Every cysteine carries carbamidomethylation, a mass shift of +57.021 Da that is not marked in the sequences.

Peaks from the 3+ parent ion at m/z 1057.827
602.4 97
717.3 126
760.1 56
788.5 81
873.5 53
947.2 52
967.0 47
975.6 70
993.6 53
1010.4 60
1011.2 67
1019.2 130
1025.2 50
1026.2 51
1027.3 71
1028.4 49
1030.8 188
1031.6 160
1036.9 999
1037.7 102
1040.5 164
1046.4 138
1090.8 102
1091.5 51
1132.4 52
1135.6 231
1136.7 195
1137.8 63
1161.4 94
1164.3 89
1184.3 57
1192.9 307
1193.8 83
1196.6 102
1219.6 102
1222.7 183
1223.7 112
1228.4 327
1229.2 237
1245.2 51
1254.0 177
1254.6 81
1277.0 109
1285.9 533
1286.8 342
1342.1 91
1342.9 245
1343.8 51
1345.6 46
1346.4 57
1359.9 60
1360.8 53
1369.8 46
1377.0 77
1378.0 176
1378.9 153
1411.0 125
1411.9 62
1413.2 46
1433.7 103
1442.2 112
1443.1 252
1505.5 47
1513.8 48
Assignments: 1135.6: y(10), 1222.7: y(11) +S, 1359.9: y(12) +H, 947.2: y(17)^2, 1090.8: y(20)^2 +TSV, 1164.3: y(21)^2 +F, 1192.9: y(22)^2 +G, 1228.4: y(23)^2 +A, 1285.9: y(24)^2 +D, 1342.1: y(25)^2 +I, 1378.0: y(26)^2 +A, 1442.2: y(27)^2 +E, 602.4: b(5), 717.3: b(6) +D, 788.5: b(7) +A, 1019.2: b(19)^2, 1196.6: b(22)-H2O^2, 1136.7: y(10) iso1, 1223.7: y(11) iso1, 1360.8: y(12) iso1
Candidate: CKEAIDAGFTSVM(ox)IDASHSPFEENVATTK (99%)
Modified residues: oxidation on M13
Molecular formula: C135H211N35O49S2
Calculated mass: 3170.4536 Da
Bond coverage: 12 of 28
Protein match: Fructose-bisphosphate aldolase (fba, P67477)
Species: Staphylococcus aureus
Measured neutral mass: 3170.459 Da

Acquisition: Sample from Staphylococcus aureus subsp. aureus str. Newman. Digestion of the proteins employed trypsin. Precursors were fragmented using CID. Fragment tolerance: 0.5 m/z.